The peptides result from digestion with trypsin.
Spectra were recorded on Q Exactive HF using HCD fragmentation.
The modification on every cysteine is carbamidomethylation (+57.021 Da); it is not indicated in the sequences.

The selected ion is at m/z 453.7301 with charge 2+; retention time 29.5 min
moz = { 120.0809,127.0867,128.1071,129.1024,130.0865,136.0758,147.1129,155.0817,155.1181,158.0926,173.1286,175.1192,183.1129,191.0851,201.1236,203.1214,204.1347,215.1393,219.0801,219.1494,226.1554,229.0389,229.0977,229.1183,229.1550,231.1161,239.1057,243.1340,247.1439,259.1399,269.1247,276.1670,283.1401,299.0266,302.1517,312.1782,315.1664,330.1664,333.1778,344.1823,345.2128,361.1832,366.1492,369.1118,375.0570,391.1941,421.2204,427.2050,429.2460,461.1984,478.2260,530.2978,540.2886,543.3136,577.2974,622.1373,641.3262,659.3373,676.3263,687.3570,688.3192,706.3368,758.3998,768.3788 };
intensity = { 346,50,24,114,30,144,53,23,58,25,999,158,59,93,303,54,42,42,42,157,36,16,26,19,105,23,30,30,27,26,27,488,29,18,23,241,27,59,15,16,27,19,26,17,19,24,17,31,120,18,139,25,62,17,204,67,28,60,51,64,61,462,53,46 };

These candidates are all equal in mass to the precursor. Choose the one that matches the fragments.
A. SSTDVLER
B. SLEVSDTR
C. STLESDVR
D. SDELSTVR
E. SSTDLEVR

B.

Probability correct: 99%
Identified fragments: y1-NH3+ 158.0926, a2+ 173.1286, y1+ 175.1192, b2-H2O+ 183.1129, b2+ 201.1236, int. LE-CO 215.1393, int. EV 229.1183, int. LE 243.1340, y2-NH3+ 259.1399, y2+ 276.1670, b3+ 330.1664, y3+ 391.1941, y4-NH3+ 461.1984, y4+ 478.2260, y5+ 577.2974, y6+ 706.3368